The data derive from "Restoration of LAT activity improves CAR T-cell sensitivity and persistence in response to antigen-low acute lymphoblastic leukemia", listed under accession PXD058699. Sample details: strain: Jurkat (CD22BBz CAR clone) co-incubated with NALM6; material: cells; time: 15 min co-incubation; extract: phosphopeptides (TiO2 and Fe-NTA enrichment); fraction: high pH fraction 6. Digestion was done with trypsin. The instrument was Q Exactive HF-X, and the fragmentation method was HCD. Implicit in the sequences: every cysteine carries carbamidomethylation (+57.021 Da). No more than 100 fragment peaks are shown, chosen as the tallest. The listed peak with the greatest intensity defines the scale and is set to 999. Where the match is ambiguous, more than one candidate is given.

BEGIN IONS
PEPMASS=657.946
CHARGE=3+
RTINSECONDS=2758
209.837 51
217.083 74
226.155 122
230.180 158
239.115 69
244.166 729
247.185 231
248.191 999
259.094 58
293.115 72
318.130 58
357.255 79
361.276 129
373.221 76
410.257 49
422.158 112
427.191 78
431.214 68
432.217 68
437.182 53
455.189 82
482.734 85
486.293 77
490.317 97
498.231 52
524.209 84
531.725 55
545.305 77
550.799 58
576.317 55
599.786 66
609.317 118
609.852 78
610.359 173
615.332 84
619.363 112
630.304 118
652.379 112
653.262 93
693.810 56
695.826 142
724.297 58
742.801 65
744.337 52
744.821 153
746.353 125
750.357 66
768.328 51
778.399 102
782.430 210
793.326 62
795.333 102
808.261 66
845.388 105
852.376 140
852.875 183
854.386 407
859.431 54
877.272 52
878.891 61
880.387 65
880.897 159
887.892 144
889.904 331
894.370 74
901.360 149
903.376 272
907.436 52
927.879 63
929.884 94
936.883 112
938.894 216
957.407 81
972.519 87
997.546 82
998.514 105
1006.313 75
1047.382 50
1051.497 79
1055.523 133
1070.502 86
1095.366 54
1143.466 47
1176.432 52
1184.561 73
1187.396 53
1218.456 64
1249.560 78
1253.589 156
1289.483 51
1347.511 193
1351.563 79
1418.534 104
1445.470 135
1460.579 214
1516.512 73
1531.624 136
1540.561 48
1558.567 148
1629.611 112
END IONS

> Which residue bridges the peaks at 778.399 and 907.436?
The spacing comes out at 129.037. That corresponds to glutamate (E), residue mass 129.043.

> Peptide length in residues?
It contains 17 residues.

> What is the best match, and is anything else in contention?
VASETHS(+79.97)EGSEYEELPK (0.95)

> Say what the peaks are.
[(226.155, "y2-H2O"), (244.166, "y2"), (318.130, "int. SET"), (422.158, "int. EYE"), (455.189, "int. SETH"), (486.293, "y4"), (615.332, "y5"), (693.810, "y12-H3PO4 2+"), (742.801, "y12 2+"), (744.337, "y13-H3PO4 2+"), (778.399, "y6"), (793.326, "y13 2+"), (852.376, "y15-H3PO4 2+"), (852.875, "y15-H3PO4 2+ isotope"), (880.387, "b9-H3PO4"), (887.892, "y16-H3PO4 2+"), (901.360, "y15 2+"), (907.436, "y7"), (927.879, "y16-H2O 2+"), (936.883, "y16 2+"), (1047.382, "b10-H2O"), (1051.497, "y9"), (1176.432, "b11-H2O"), (1249.560, "y11-H3PO4")]

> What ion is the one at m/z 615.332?
mz=615.332; ion=y5; description=the last 5 residues (EELPK), charge 1+